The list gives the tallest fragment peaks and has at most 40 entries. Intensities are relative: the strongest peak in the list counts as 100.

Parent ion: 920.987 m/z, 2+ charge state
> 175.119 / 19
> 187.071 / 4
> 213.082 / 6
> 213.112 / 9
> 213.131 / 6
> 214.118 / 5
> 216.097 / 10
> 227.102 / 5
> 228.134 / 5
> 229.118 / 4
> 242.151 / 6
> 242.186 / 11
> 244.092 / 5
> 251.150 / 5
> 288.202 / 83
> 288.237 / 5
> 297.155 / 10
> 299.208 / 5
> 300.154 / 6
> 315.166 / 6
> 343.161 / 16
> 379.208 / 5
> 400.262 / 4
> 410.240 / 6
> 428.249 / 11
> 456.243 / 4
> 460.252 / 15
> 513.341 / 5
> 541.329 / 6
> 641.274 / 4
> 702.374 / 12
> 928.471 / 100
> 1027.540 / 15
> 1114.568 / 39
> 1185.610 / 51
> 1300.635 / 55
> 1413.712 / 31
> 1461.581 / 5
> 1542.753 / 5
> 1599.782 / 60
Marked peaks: 175.119 y1, 288.202 y2, 460.252 y4, 702.374 y6, 928.471 y8, 1027.540 y9, 1114.568 y10, 1185.610 y11, 1300.635 y12, 1413.712 y13, 1542.753 y14, 1599.782 y15, 242.186 b2, 299.208 b3, 428.249 b4, 541.329 b5, 410.240 b4-H2O, 513.341 a5, 187.071 int. GE, 227.102 int. PE, 229.118 int. ID, 297.155 int. KGE-H2O, 300.154 int. GEI, 315.166 int. KGE, 641.274 int. PELEGD
Best hit: LKGEIDASVPELEGDLR [near certain, 99%]
PTMs: none | Formula: C79H133N21O29 | Theoretical neutral mass: 1839.9578 Da | Explained intensity: 86% | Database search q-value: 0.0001 | From protein: Neuroblast differentiation-associated protein AHNAK (AHNAK, Q09666) | Position in protein: 1795-1811 | Neutral mass: 1839.959 Da | Stretches of unproven order: L1-K2, P10-E11, L12-E13, G14-D15

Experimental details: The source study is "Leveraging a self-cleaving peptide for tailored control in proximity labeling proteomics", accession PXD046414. Material from Homo sapiens was analysed. The peptides come from proteins digested with trypsin. Acquisition instrument: Q Exactive HF. Fragment peaks have been charge-reduced to 1+ wherever their charge could be determined.